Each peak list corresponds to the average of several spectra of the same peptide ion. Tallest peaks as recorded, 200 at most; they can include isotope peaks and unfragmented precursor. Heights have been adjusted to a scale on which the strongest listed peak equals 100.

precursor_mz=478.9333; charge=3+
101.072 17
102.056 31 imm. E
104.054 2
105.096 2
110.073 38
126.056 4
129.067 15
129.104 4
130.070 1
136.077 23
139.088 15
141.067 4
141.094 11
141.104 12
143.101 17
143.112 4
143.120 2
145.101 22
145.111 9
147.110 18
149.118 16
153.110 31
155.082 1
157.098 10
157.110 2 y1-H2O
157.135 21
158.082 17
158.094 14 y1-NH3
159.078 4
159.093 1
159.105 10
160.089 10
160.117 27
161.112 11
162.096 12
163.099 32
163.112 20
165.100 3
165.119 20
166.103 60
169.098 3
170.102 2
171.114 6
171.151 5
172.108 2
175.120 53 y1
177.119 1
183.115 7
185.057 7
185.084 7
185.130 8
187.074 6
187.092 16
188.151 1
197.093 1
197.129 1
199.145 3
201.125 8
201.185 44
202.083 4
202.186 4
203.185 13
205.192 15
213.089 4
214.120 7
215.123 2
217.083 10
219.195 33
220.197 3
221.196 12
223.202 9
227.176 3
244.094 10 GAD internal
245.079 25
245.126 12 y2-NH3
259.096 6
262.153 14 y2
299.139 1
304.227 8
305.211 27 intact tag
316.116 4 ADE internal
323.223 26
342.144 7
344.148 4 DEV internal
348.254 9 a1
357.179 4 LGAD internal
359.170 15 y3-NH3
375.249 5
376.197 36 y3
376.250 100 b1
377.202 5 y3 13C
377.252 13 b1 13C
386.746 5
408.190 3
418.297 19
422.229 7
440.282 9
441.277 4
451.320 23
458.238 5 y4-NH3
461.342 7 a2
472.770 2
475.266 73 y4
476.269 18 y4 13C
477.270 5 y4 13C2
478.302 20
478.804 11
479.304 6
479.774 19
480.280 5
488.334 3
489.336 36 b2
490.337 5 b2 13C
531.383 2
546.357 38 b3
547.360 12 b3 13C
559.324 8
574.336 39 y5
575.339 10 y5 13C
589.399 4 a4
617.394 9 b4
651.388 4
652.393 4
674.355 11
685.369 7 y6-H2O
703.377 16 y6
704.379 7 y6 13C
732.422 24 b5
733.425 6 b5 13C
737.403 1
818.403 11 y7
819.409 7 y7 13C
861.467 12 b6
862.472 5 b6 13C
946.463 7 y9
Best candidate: [iTRAQ8plex]-ALGADEVVNSR
Match confidence: almost certain, 99%
Other possibilities: -
Modifications: an iTRAQ 8-plex tag on the N-terminus
Protein match: Aldehyde reductase YahK (yahK, P75691)
Residues: 216-226
Species: Escherichia coli
Residues the ladder does not order: none

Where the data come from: The origin of the sample is Escherichia coli. How were the ions fragmented? By HCD.